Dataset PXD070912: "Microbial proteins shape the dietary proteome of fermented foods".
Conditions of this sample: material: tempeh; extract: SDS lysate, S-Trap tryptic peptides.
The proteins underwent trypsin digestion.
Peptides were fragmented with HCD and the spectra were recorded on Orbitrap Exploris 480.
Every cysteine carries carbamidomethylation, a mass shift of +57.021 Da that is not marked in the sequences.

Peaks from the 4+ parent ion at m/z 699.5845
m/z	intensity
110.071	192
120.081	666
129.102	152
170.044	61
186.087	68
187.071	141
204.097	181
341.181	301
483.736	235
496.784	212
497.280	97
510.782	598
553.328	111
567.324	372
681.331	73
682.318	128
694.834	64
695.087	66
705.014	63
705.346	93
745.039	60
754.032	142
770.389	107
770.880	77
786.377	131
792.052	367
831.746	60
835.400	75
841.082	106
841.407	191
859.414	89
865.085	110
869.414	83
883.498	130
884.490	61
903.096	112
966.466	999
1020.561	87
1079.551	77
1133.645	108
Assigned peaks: immonium F 120.081, b22 3+ 792.052, immonium H 110.071, y2 204.097, b21 3+ 754.032, y2-NH3 187.071, b15 2+ 770.389, b23 3+ 841.082, b20 3+ M+1 705.346, y2-H2O 186.087, prec-H2O 4+ 695.087, b20 3+ 705.014
Best candidate: SRVGFSTSSLHSHGVKCGDLFNFANA
Conf.: low